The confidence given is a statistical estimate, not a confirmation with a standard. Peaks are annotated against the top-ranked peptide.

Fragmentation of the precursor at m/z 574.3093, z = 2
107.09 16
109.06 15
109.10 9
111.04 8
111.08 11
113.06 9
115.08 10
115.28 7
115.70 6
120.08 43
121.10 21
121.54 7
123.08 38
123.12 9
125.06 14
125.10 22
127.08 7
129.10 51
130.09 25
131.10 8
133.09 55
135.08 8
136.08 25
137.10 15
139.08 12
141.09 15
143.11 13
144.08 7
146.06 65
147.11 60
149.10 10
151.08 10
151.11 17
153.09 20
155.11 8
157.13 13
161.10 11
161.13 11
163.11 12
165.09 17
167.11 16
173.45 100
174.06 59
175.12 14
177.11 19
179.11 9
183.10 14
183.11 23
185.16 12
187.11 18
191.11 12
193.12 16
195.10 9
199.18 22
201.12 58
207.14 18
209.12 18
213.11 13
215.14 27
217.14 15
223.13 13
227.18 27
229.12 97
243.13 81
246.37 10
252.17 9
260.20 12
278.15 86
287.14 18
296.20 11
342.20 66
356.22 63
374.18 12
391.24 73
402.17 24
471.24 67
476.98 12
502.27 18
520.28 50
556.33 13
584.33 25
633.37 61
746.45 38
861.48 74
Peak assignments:
147.11	y1
278.15	y2
391.24	y3
520.28	y4
633.37	y5
746.45	y6
861.48	y7
174.06	b1
287.14	b2
402.17	b3
129.10	y1-H2O
130.09	y1-NH3
502.27	y4-H2O
146.06	a1
374.18	a3
342.20	internal LDI
356.22	internal ILE
471.24	internal DILE
Peptide matches: {"[Acetyl]-MLDILEIMK": "99%"}
Modified residues: acetylation on the N-terminus
Elemental formula: C51H90N10O15S2
Monoisotopic mass: 1146.6029 Da
Explained intensity: 41%
Backbone bonds with an ion: 8 of 8
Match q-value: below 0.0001
Taxon: Fusobacterium nucleatum
Order not fixed by the main ion series: none

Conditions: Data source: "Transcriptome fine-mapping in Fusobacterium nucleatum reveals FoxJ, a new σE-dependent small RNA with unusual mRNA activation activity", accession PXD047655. Sampled organism(s): Fusobacterium nucleatum subsp. nucleatum ATCC 23726. The sample: strain: ATCC 23726; material: cells; genome: NZ_CP028109.1. The digesting enzyme was trypsin. Acquisition details: instrument Orbitrap Fusion, fragmentation HCD.